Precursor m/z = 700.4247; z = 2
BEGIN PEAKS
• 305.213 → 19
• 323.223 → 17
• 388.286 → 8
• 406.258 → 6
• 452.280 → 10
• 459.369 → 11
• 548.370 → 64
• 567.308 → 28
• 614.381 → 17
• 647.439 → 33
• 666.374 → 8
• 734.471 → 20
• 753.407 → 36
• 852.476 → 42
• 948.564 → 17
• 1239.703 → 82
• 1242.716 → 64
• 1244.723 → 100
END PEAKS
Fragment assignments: 548.370 (y2 +PK(tmtpro)); 647.439 (y3 +V); 734.471 (y4 +S); 948.564 (y6 +DV); 452.280 (b1 +(tmtpro)-F); 567.308 (b2 +D); 666.374 (b3 +V); 753.407 (b4 +S); 852.476 (b5 +V); 305.213 (cleaved tag)
Candidates:
  (tmtpro)-FDVSVPK(tmtpro) [40%]
  (tmtpro)-FDVSPVK(tmtpro) [30%]
  anything else [30%]
The peaks leave doubt about the order of one residue pair.
Precursor neutral mass: 1398.835 Da

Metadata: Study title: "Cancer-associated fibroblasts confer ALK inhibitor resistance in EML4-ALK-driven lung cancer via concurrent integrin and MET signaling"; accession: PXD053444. Sample species: Homo sapiens. Urea lysis, reduction/alkylation, Lys-C digestion, TMTpro 16-plex labelling, pooling, high-pH reversed-phase fractionation into 24 concatenated fractions; nanoLC C18 120-min gradient, Q Exactive HF-X, top-20 DDA. Conditions of this sample: run type: fraction series; extract: whole proteome (no phospho-enrichment); tmt channels: vehicle (DMSO) or ALK inhibitor (AL1), monoculture or coculture with fibroblasts, 4 replicates each; fraction: 19.